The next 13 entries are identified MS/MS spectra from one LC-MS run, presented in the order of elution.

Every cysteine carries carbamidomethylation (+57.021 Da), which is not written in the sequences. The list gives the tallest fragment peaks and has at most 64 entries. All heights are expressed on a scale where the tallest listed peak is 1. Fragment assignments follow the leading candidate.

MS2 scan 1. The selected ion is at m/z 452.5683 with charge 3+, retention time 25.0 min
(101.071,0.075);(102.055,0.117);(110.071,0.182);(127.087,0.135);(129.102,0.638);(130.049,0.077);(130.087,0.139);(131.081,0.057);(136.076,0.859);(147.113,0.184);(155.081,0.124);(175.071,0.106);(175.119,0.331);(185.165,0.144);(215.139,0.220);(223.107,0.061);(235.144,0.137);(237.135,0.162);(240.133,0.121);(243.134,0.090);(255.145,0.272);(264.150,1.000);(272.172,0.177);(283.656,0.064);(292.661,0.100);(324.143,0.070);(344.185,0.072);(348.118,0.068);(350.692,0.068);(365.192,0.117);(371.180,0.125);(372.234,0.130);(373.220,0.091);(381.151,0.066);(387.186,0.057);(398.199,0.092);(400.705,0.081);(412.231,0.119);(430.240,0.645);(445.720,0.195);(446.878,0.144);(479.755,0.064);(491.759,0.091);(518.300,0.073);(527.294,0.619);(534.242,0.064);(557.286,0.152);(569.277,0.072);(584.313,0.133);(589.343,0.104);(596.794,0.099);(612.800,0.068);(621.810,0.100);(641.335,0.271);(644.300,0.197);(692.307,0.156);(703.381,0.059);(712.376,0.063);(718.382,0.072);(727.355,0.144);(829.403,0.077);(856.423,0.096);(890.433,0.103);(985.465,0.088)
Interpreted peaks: 264.150 -> y5^2; 430.240 -> y4; 527.294 -> y5; 175.119 -> y1; 255.145 -> y2-NH3; 641.335 -> y7; 215.139 -> a2; 272.172 -> y2; 557.286 -> b5; 127.087 -> int. GP-CO; 584.313 -> y6; 155.081 -> int. GP; 412.231 -> y4-H2O; 102.055 -> immonium E; 292.661 -> y6^2; 621.810 -> y13^2; 856.423 -> y10; 373.220 -> y3; 243.134 -> b2; 985.465 -> y11; 829.403 -> b9; 612.800 -> y13-H2O^2; 283.656 -> y6-H2O^2; 712.376 -> y8; 387.186 -> int. EKE
Rank 1: LEKEGSAGGPGTPR (almost certain)
Matched intensity: 49%
Measured neutral mass: 1354.683 Da
Order taken from the database: none

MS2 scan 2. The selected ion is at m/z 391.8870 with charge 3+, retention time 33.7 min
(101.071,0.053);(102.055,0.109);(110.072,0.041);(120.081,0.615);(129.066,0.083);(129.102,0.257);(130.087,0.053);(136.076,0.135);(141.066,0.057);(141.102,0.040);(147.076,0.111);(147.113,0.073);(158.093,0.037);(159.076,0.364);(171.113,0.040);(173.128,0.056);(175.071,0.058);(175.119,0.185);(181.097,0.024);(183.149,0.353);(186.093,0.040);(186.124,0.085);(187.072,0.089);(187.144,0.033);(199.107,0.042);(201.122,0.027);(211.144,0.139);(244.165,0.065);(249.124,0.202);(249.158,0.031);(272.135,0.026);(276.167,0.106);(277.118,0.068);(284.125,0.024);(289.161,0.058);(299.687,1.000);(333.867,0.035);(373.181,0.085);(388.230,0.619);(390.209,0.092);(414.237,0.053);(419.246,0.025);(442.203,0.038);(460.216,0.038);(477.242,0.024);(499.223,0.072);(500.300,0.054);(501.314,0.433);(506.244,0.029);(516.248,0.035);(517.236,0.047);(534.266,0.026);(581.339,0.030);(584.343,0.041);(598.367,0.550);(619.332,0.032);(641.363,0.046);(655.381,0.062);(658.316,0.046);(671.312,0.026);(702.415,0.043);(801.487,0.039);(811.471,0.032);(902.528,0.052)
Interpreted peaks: 129.102 -> y1-H2O; 147.076 -> a2; 147.113 -> y1; 175.071 -> b2; 500.300 -> y9^2; 130.087 -> y1-NH3; 101.071 -> immonium Q; 902.528 -> y8; 702.415 -> y6; 801.487 -> y7; 333.867 -> y9^3
Rank 1: SSPTVDKAQLK (highly likely)
Matched intensity: 11%
Measured neutral mass: 1172.639 Da
Order taken from the database: D6-L10

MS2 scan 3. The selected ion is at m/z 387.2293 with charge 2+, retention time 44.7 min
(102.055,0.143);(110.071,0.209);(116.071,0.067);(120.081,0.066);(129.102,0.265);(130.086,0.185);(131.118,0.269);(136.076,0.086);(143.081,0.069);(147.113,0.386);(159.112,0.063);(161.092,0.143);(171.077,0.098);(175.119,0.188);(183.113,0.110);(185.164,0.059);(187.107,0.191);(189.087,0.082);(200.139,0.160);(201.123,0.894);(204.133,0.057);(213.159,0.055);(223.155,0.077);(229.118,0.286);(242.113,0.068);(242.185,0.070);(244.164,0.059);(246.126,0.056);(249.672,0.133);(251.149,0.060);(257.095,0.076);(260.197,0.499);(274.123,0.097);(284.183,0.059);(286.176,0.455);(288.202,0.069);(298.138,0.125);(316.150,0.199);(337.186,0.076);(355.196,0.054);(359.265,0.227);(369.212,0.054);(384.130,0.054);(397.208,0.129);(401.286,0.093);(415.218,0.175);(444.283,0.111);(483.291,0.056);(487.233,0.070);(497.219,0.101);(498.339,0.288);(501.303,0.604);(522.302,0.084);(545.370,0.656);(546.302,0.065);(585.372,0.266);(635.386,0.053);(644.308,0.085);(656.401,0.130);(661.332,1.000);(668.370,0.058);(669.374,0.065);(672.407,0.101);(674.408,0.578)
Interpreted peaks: 498.339 -> y4; 585.372 -> y5; 175.119 -> y1; 161.092 -> a2; 249.672 -> y4^2; 672.407 -> y6; 171.077 -> b2-H2O; 401.286 -> y3; 189.087 -> b2; 288.202 -> y2; 284.183 -> y5-H2O^2
Rank 1: TSSPLLR (highly likely)
Matched intensity: 13%
Measured neutral mass: 772.444 Da
Order taken from the database: none

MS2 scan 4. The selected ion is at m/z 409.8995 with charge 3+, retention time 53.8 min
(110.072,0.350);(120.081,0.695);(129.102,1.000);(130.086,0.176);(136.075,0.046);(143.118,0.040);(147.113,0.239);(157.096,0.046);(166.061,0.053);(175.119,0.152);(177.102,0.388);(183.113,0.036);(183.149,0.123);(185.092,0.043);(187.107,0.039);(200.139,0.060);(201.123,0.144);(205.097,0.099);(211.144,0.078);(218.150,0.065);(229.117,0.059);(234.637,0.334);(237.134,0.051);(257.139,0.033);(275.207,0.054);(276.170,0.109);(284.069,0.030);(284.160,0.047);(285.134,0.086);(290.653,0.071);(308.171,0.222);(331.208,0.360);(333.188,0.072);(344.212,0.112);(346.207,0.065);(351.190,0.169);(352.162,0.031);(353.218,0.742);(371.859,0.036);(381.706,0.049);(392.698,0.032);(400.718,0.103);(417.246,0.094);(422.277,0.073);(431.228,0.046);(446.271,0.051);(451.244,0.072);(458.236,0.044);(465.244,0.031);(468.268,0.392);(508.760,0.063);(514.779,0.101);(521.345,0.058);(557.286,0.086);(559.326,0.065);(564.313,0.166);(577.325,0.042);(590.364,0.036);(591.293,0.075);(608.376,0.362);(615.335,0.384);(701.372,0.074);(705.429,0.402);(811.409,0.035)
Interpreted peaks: 129.102 -> y1-H2O; 120.081 -> immonium F; 110.072 -> immonium H; 147.113 -> y1; 130.086 -> y1-NH3; 351.190 -> y7^2; 564.313 -> y6; 201.123 -> y2-NH3; 514.779 -> y10^2; 417.246 -> y5; 701.372 -> y7; 218.150 -> y2; 346.207 -> y4; 200.139 -> b2; 458.236 -> y9^2; 183.113 -> b2-NH3; 352.162 -> int. DVH; 465.244 -> int. LDVH
Rank 1: AKLDVHFAGAAK (almost certain)
Matched intensity: 37%
Measured neutral mass: 1226.677 Da
Order taken from the database: A1-K2, D4-V5, G9-A10

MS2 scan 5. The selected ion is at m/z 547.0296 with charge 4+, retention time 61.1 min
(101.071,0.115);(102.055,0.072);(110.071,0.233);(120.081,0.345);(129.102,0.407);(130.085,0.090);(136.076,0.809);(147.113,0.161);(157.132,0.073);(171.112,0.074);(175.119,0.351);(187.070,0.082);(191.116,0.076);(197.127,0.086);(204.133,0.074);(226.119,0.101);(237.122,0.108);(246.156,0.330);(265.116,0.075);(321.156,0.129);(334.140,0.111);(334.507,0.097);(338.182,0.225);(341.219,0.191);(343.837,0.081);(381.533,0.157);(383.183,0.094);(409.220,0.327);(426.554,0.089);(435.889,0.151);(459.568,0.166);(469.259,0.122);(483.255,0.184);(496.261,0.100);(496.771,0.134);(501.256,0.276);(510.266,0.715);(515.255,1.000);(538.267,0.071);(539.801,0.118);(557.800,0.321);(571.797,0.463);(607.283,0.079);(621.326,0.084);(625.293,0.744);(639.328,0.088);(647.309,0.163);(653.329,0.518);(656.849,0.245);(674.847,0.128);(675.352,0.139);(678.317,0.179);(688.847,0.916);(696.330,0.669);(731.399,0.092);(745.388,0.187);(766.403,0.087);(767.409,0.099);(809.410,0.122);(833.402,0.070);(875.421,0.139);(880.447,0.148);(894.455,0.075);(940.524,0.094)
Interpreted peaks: 515.255 -> b8^2; 688.847 -> b11^2; 136.076 -> immonium Y; 625.293 -> y5; 510.266 -> y4; 696.330 -> y6; 653.329 -> b10^2; 571.797 -> b9^2; 175.119 -> y1; 409.220 -> y3; 110.071 -> immonium H; 338.182 -> y2; 745.388 -> b12^2; 678.317 -> y6-H2O; 459.568 -> b11^3; 381.533 -> b9^3; 435.889 -> b10^3; 880.447 -> y8; 875.421 -> b7-NH3; 321.156 -> y2-NH3; 809.410 -> y7; 187.070 -> int. AD; 343.837 -> b8^3; 607.283 -> y5-H2O; 102.055 -> immonium E
Rank 1: KRHEM(ox)PPHIYAIADTAYR (almost certain)
Matched intensity: 62%
Measured neutral mass: 2184.089 Da
Order taken from the database: K1-H8

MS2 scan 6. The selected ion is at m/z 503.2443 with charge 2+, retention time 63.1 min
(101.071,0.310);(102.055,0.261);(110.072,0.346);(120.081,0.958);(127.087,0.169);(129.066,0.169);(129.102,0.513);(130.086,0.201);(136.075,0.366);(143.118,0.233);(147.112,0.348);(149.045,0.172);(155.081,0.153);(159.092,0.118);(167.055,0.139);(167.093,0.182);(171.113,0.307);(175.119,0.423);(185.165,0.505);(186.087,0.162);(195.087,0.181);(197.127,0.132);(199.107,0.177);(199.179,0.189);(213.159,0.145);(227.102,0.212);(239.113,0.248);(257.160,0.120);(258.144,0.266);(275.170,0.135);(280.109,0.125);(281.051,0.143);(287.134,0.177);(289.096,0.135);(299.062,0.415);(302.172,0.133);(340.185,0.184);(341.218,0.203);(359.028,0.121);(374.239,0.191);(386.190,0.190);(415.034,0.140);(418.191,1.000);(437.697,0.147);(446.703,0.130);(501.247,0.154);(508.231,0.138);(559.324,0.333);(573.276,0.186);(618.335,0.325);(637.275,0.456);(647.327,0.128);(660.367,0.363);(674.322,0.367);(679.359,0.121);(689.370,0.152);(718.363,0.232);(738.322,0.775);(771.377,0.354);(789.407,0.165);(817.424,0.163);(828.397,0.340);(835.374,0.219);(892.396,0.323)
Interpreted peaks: 418.191 -> y6^2; 738.322 -> y5; 637.275 -> y4; 175.119 -> y1; 674.322 -> y5-CH4SO; 771.377 -> y6-CH4SO; 828.397 -> y7-CH4SO; 892.396 -> y7; 171.113 -> b2; 102.055 -> immonium E; 143.118 -> a2; 835.374 -> y6; 386.190 -> y6-CH4SO^2; 573.276 -> y4-CH4SO; 437.697 -> y7-H2O^2; 508.231 -> y3; 446.703 -> y7^2; 159.092 -> immonium W
Rank 1: LGPTEM(ox)WR (almost certain)
Matched intensity: 36%
Measured neutral mass: 1004.474 Da
Order taken from the database: M6-W7

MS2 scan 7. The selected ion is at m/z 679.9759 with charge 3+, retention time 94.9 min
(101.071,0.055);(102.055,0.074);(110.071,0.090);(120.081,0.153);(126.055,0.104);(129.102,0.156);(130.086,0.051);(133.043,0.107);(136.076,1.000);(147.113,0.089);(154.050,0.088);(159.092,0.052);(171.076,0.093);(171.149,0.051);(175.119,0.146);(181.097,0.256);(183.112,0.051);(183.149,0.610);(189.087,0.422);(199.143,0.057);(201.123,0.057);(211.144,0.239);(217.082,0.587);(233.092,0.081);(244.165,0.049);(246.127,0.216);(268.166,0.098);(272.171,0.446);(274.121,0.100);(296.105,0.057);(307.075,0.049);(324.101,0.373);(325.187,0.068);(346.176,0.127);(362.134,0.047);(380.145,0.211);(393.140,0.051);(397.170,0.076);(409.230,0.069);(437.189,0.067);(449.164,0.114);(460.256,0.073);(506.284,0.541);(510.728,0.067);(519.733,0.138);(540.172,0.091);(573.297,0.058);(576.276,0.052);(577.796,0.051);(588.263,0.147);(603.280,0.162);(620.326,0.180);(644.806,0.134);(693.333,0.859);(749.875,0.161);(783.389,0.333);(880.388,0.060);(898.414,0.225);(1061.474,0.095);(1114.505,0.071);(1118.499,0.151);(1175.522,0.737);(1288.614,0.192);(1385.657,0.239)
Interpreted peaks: 136.076 -> immonium Y; 693.333 -> y12^2; 1175.522 -> y10; 183.149 -> int. LP-CO; 217.082 -> b2; 506.284 -> y4; 272.171 -> y2; 189.087 -> a2; 324.101 -> int. YC; 783.389 -> y6; 1385.657 -> y12; 211.144 -> int. LP; 898.414 -> y7; 246.127 -> int. CL-CO; 380.145 -> b3; 1288.614 -> y11; 620.326 -> y5; 603.280 -> int. PLGGYD; 749.875 -> y13^2; 1118.499 -> y9; 588.263 -> y10^2; 175.119 -> y1; 644.806 -> y11^2; 133.043 -> immonium C(cam); 274.121 -> int. CL; 268.166 -> int. PLG; 1061.474 -> y8; 540.172 -> b4; 110.071 -> immonium H; 102.055 -> immonium E; 409.230 -> y3; 325.187 -> int. PLGG; 296.105 -> int. YC-CO; 393.140 -> int. DYN; 362.134 -> b3-H2O
Rank 1: SEYCLPLGGYDYNPHPR (almost certain)
Matched intensity: 79%
Measured neutral mass: 2036.906 Da
Order taken from the database: S1-E2

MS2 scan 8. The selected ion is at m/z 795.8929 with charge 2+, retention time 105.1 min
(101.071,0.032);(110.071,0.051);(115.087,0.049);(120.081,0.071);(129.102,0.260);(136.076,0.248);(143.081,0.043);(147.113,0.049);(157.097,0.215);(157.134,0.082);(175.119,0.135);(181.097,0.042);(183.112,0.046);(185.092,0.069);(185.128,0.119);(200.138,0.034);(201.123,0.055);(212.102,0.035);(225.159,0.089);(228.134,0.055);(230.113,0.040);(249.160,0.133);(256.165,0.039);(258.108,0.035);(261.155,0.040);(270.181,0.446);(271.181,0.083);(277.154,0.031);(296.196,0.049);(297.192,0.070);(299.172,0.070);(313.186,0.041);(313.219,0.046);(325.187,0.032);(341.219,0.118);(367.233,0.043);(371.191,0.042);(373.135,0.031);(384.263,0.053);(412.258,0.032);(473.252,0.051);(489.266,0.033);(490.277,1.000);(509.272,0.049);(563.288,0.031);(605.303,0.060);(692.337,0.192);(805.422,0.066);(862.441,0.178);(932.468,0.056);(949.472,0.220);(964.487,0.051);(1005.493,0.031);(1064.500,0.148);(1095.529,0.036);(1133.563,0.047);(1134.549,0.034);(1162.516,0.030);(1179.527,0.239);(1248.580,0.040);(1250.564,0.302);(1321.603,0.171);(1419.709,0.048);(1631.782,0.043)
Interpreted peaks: 490.277 -> y4; 270.181 -> b3; 1250.564 -> y12; 129.102 -> a2; 1179.527 -> y11; 949.472 -> y9; 157.097 -> b2; 692.337 -> y6; 862.441 -> y8; 1321.603 -> y13; 1064.500 -> y10; 175.119 -> y1; 185.128 -> int. LA; 341.219 -> b4; 157.134 -> int. LA-CO; 120.081 -> immonium F; 805.422 -> y7; 605.303 -> y5; 201.123 -> int. LS; 384.263 -> a5; 473.252 -> y4-NH3; 115.087 -> int. AA-CO; 509.272 -> b6-H2O; 183.112 -> int. LS-H2O; 143.081 -> int. AA; 371.191 -> int. LAAD; 256.165 -> int. LAA; 258.108 -> int. AAD; 412.258 -> b5; 373.135 -> int. AADD
Rank 1: GVLAADDSGLSDPFAR (almost certain)
Matched intensity: 71%
Measured neutral mass: 1589.771 Da
Order taken from the database: G1-V2, P13-A15

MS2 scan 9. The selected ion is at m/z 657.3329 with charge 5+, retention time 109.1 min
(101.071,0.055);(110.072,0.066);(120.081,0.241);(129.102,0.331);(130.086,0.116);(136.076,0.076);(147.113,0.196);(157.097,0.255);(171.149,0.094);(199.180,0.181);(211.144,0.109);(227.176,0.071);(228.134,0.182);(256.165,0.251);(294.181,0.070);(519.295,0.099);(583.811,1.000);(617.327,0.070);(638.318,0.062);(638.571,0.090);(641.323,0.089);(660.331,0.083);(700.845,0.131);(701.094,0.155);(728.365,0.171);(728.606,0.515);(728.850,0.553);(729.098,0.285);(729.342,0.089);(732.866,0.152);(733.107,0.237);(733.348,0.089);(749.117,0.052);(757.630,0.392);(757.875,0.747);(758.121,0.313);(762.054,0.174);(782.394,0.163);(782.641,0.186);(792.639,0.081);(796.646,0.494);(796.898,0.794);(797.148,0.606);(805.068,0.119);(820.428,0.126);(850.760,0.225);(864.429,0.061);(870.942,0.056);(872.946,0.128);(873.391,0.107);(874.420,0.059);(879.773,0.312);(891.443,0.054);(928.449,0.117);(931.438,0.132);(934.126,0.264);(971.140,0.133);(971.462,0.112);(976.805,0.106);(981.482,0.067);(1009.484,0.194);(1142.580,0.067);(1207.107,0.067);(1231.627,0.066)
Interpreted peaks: 583.811 -> y10^2; 129.102 -> a2; 879.773 -> y23^3; 934.126 -> y24^3; 157.097 -> b2; 256.165 -> b3; 120.081 -> immonium F; 850.760 -> y22^3; 147.113 -> y1; 762.054 -> y20^3; 782.394 -> y7; 805.068 -> y21^3; 130.086 -> y1-NH3; 976.805 -> y25^3; 519.295 -> y9^2; 641.323 -> y11^2; 136.076 -> immonium Y; 294.181 -> y2; 617.327 -> y16^3; 1207.107 -> y21^2; 1142.580 -> y20^2; 981.482 -> b9-H2O; 110.072 -> immonium H; 864.429 -> y8-NH3; 101.071 -> immonium Q
Rank 1: VGVVQYSHEGTFEAIRLDDERVNSLSSFK (almost certain)
Matched intensity: 36%
Measured neutral mass: 3281.628 Da
Order taken from the database: V1-G2, G10-E13, A14-D18, R21-V22, N23-S27

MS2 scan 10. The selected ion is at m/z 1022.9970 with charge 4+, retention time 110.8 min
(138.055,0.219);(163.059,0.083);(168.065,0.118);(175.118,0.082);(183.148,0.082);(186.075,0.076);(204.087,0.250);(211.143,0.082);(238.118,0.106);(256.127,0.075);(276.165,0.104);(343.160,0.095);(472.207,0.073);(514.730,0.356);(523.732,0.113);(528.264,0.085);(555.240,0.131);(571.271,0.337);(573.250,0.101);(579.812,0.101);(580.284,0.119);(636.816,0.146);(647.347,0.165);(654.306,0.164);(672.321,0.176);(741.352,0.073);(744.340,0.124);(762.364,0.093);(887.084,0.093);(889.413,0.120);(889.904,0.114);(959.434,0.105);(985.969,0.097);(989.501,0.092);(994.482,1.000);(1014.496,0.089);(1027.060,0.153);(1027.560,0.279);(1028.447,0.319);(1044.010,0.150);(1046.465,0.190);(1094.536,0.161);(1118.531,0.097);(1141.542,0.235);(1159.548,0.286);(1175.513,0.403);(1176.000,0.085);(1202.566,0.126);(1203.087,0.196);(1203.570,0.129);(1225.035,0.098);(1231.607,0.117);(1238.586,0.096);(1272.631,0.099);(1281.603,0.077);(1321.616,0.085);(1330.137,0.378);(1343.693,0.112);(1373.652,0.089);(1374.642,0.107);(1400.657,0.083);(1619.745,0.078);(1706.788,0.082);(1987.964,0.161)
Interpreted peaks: 994.482 -> y18^2; 1330.137 -> y25^2; 1028.447 -> b10-H2O; 1159.548 -> b11; 1141.542 -> b11-H2O; 1046.465 -> b10; 647.347 -> y5; 1094.536 -> y20^2; 1987.964 -> y18; 1044.010 -> y19^2; 1202.566 -> y22^2; 744.340 -> b7; 889.413 -> y16^2; 1231.607 -> y10; 1343.693 -> b13; 238.118 -> int. ASP-H2O; 959.434 -> b9; 276.165 -> y2; 573.250 -> int. PSASET; 1272.631 -> b12; 1118.531 -> y9; 985.969 -> y18-NH3^2; 343.160 -> int. NLD; 762.364 -> y6; 887.084 -> y25^3; 989.501 -> y8; 1373.652 -> y26^2; 528.264 -> b5; 1321.616 -> y25-NH3^2; 1400.657 -> y27-NH3^2; 1706.788 -> y15; 175.118 -> y1; 183.148 -> int. PI-CO; 211.143 -> int. PI; 1619.745 -> y14; 1281.603 -> y24^2; 256.127 -> int. ASP; 472.207 -> int. DIEN
Rank 1: TPVTESESQSLIASPSASETVPIASGESDIENLDNKETR (almost certain)
Matched intensity: 58%
Measured neutral mass: 4087.959 Da
Order taken from the database: T1-E5, S6-E7, S8-Q9, S16-A17, S18-E19, P22-I23, G26-D29, N32-L33, N35-E37

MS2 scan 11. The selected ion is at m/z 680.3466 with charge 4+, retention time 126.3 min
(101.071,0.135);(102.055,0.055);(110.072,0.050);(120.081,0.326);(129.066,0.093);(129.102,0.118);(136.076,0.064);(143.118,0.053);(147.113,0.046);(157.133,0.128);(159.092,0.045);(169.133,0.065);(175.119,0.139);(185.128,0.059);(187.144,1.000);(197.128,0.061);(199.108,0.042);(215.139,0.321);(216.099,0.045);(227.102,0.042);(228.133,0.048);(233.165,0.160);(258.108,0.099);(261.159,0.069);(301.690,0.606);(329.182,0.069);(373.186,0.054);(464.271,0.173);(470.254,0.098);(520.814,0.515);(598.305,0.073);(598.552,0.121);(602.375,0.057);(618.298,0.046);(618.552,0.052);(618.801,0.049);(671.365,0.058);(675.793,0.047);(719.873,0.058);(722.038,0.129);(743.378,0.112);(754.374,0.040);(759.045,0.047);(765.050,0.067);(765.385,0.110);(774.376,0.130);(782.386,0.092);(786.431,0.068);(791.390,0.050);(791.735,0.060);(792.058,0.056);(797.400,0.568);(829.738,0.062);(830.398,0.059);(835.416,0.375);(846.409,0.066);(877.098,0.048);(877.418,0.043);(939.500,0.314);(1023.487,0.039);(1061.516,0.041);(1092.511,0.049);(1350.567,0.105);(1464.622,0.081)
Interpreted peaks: 187.144 -> a2; 301.690 -> y5^2; 797.400 -> y19^3; 520.814 -> y9^2; 835.416 -> y20^3; 120.081 -> immonium F; 215.139 -> b2; 464.271 -> y8^2; 175.119 -> y1; 722.038 -> y17^3; 598.552 -> y19^4 13C; 765.385 -> y18^3 13C; 598.305 -> y19^4; 329.182 -> b3; 765.050 -> y18^3; 197.128 -> b2-H2O; 671.365 -> y11^2; 602.375 -> y5; 102.055 -> immonium E; 228.133 -> int. LN; 159.092 -> immonium W; 199.108 -> int. PE-CO; 227.102 -> int. PE
Rank 1: TLNPEFNERFEWDLPLDGTLRR (highly likely)
Matched intensity: 61%
Measured neutral mass: 2717.357 Da
Order taken from the database: T1-L2, F6-E11, W12-D13, P15-D17, G18-R21

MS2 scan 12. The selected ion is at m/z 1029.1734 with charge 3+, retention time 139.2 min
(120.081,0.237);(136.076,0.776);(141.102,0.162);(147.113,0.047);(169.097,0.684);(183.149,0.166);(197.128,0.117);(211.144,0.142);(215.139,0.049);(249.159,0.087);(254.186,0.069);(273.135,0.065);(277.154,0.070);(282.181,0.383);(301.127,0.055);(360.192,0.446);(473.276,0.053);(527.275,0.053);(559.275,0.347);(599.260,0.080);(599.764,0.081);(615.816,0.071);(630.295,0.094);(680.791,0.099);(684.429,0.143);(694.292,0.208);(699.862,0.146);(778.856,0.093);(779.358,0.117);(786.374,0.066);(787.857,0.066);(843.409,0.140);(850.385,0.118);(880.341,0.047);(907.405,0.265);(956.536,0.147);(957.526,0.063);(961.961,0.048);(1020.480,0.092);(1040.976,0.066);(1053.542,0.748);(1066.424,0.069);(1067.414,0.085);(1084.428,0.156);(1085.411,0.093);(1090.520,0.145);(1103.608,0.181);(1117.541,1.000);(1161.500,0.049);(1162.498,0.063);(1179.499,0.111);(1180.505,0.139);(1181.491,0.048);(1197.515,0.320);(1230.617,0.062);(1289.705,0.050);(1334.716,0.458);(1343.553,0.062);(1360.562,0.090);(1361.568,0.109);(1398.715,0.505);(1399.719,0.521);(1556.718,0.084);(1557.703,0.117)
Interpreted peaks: 1117.541 -> y12; 136.076 -> immonium Y; 1053.542 -> y12-CH4SO; 169.097 -> int. PA; 1399.719 -> y15 13C; 1398.715 -> y15; 1334.716 -> y15-CH4SO; 282.181 -> int. LPA; 559.275 -> y12^2; 1197.515 -> b13; 907.405 -> y10; 120.081 -> immonium F; 694.292 -> y7; 183.149 -> int. LP-CO; 141.102 -> int. PA-CO; 1084.428 -> b12; 699.862 -> y15^2; 211.144 -> int. LP; 843.409 -> y10-CH4SO; 1180.505 -> b13-H2O 13C; 850.385 -> y9; 197.128 -> int. LT-H2O; 1179.499 -> b13-H2O; 630.295 -> y7-CH4SO; 1020.480 -> y11; 249.159 -> int. LY-CO; 1067.414 -> b12-NH3; 615.816 -> y13^2; 277.154 -> int. LY; 1066.424 -> b12-H2O; 1343.553 -> b14-NH3; 1230.617 -> y13; 527.275 -> y12-CH4SO^2; 215.139 -> int. LT; 880.341 -> b10
Rank 1: TSSGGFGGNDGFLYLTLPALPLGGVGNSGM(ox)GR (highly likely)
Matched intensity: 75%
Measured neutral mass: 3084.498 Da
Order taken from the database: T1-D10, G11-F12, Y14-L17, P18-A19, G24-V25, G26-R32
Probable co-eluting peptide: NWYQGDNHNKPMNPLITGVFGATAGAASVFGNTPLDVIK/4 at m/z 1029.52, with 147.113 -> y1; 301.127 -> b2; 684.429 -> y6; 956.536 -> y9; 1103.608 -> y10; 1289.705 -> y12

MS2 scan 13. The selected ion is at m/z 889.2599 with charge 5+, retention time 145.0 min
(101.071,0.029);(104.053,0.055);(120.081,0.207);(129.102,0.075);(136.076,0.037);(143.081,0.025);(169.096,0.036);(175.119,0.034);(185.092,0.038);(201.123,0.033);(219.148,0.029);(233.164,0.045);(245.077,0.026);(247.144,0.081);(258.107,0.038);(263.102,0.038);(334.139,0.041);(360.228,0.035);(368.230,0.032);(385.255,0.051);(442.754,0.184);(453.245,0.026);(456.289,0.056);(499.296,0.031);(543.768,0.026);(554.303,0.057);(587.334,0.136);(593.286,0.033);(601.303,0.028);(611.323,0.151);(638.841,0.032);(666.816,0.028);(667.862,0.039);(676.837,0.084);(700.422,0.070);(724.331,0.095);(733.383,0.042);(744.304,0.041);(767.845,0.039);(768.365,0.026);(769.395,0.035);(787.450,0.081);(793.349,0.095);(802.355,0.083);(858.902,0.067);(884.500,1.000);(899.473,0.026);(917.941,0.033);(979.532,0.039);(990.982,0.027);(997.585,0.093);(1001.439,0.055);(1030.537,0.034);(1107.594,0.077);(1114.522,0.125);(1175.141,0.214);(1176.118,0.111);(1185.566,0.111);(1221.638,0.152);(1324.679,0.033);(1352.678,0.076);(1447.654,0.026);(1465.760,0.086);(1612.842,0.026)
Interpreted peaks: 884.500 -> y8; 1175.141 -> y21^2; 120.081 -> immonium F; 442.754 -> y8^2; 587.334 -> y5; 1114.522 -> b10; 1185.566 -> b11; 724.331 -> b13^2; 997.585 -> y9; 802.355 -> b15-H2O^2; 787.450 -> y7; 247.144 -> int. VF; 700.422 -> y6; 858.902 -> b16-H2O^2; 456.289 -> y4; 1001.439 -> b9; 104.053 -> immonium M; 385.255 -> y3; 334.139 -> int. AFD; 744.304 -> b7; 767.845 -> b14^2; 185.092 -> int. PS; 258.107 -> b3; 263.102 -> int. FD; 169.096 -> int. PA; 360.228 -> int. LVF; 175.119 -> y1; 593.286 -> b11^2; 201.123 -> int. SL; 368.230 -> y3-NH3; 499.296 -> y9^2; 101.071 -> immonium Q; 219.148 -> int. VF-CO; 601.303 -> int. PAEFR; 666.816 -> b12^2; 990.982 -> b18^2; 1447.654 -> b13; 245.077 -> int. DE; 453.245 -> int. PLQN; 143.081 -> b2
Rank 1: AADEDELKEIAFDSSLVFIPAEFRPAPLQNMLPSLMAPLR (highly likely)
Matched intensity: 71%
Measured neutral mass: 4441.263 Da
Order taken from the database: E4-L7, K8-E9, S15-F18, P20-M31, P38-L39

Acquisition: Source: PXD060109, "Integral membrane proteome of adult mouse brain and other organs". The material is from Mus musculus. Digested with trypsin.